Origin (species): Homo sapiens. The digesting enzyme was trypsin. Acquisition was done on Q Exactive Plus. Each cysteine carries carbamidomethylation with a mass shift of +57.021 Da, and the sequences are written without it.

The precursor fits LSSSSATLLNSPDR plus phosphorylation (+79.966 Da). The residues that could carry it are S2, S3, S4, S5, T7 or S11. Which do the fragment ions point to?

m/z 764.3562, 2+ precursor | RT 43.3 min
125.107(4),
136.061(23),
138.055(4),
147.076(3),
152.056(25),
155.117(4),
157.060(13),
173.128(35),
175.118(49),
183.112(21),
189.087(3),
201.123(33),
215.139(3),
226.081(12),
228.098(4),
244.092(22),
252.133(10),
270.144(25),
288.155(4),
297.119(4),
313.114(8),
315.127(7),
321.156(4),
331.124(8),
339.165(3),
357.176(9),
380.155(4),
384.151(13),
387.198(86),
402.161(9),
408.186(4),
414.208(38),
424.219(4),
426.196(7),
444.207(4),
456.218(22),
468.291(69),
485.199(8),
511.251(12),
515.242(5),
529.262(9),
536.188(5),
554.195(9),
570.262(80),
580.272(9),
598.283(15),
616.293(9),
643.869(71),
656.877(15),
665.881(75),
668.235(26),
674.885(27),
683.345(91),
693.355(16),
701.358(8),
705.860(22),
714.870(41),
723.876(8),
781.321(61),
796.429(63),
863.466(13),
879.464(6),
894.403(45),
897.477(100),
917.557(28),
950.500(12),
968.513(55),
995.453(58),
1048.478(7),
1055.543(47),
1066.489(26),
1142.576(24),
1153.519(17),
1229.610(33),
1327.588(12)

Agreement with y5 at 668.235, y6 at 781.321 and y7 at 894.403 is found for S11 but not for T7. Modification at S11 explains y6 at 781.321, y7 at 894.403 and y8 at 995.453; modification at S5 does not. Supporting ion data: y6 at 781.321, y7 at 894.403 and y8 at 995.453. Fit: S11, not S4. It is on S11, making the peptide LSSSSATLLNS(ph)PDR.

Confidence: confident, 99%
Explained peaks: 173.128 is a2, 175.118 is y1, 183.112 is b2-H2O, 201.123 is b2, 215.139 is int(TL), 270.144 is b3-H2O, 288.155 is b3, 357.176 is b4-H2O, 387.198 is y3, 444.207 is b5-H2O, 456.218 is y4-H3PO4, 515.242 is b6-H2O, 536.188 is y4-H2O, 554.195 is y4, 570.262 is y5-H3PO4, 616.293 is b7-H2O, 668.235 is y5, 683.345 is y6-H3PO4, 781.321 is y6, 796.429 is y7-H3PO4, 894.403 is y7, 897.477 is y8-H3PO4, 968.513 is y9-H3PO4, 995.453 is y8, 1048.478 is y9-H2O, 1055.543 is y10-H3PO4, 1066.489 is y9, 1142.576 is y11-H3PO4, 1153.519 is y10, 1229.610 is y12-H3PO4, 1327.588 is y12